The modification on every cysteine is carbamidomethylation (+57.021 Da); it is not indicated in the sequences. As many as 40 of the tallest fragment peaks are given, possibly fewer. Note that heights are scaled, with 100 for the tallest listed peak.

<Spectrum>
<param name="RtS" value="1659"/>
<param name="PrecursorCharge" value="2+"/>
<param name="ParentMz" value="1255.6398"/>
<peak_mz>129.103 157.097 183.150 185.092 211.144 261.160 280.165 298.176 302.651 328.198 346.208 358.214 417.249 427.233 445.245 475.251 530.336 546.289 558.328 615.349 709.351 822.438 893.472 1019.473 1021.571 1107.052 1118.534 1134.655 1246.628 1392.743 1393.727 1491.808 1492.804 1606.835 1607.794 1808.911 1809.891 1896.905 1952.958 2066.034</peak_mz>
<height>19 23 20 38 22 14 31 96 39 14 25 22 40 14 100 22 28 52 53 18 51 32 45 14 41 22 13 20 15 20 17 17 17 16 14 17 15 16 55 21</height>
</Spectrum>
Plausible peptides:
- SPIFLGSSDDVEEIKALYAEQAK (high, 99%)
Chemical formula: C112H176N26O39
Precursor error: +2.5 ppm
Backbone bonds with an ion: 17 of 22
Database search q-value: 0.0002
Stretches of unproven order: S1-P2, S8-D9, Q21-K23
Marked peaks: y3 (346.208), y4 (475.251), y5 (546.289), y6 (709.351), y7 (822.438), y8 (893.472), y9 (1021.571), y10 (1134.655), y12 (1392.743), y13 (1491.808), y14 (1606.835), y16 (1808.911), y18 (1952.958), y19 (2066.034), y20^2 (1107.052), b2 (185.092), b3 (298.176), b4 (445.245), b5 (558.328), b6 (615.349), b10 (1019.473), b11 (1118.534), y1-H2O (129.103), y3-H2O (328.198), b3-H2O (280.165), b4-H2O (427.233), a2 (157.097), a4 (417.249), a5 (530.336), precursor-H2O^2 (1246.628), int. PI-CO (183.150), int. PI (211.144), int. IF (261.160), int. PIF (358.214), y13 M+1 (1492.804)

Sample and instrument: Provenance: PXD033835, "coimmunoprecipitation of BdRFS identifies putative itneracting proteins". Taxon: Brachypodium distachyon. Experimental condition: material: leaf; health: healthy; extract: co-immunoprecipitation eluate, in-gel trypsin digest. For digestion, trypsin was used. Tandem mass spectra were obtained on Q Exactive HF by means of HCD fragmentation.